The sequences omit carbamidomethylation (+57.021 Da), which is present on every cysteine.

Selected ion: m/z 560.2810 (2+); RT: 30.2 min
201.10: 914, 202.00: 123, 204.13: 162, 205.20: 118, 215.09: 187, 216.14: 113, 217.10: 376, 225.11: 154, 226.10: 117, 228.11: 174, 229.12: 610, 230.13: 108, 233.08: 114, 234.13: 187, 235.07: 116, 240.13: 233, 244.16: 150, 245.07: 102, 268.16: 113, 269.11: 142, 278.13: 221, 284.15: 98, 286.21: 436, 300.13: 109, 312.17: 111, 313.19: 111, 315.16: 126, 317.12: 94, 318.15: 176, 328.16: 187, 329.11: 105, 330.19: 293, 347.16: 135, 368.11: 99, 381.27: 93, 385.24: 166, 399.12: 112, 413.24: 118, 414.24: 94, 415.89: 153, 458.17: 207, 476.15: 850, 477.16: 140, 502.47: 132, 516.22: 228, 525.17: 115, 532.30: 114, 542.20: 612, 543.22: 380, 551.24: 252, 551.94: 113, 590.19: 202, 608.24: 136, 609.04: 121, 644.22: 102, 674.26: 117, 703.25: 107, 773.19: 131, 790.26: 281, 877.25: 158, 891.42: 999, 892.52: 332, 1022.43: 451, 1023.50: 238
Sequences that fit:
- PMTSLNPTMK | 0.99
Chemical formula: C47H82N12O15S2
Monoisotopic mass: 1118.5464 Da
Error: +0.9 ppm
Explained intensity: 46%
Bond coverage: 7 of 9
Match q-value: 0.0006
Protein match: Oligopeptide transport ATP-binding protein OppD (oppD, P24136)
Protein positions: 103-112
Organism: Bacillus subtilis
Termini: one end was not made by the enzyme
Residues whose order the peaks leave open: P7-T8, M9-K10
Peak labels: y8 (891.42), a2 (201.10), y4 (476.15), b2 (229.12), y9 (1022.43), y8+i (892.52), b3 (330.19), y7 (790.26), parent-H2O^2 (551.24), y9+i (1023.50), y2 (278.13), y4-H2O (458.17), y5 (590.19), y4+i (477.16), b4-H2O (399.12), b3-H2O (312.17), y6 (703.25), b6 (644.22)

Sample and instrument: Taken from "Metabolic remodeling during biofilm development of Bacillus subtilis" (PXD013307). Origin (species): Bacillus subtilis subsp. subtilis NCIB 3610 = ATCC 6051 = DSM 10. Digest: trypsin. Frag. method: HCD. Fragment tolerance: 0.5 m/z.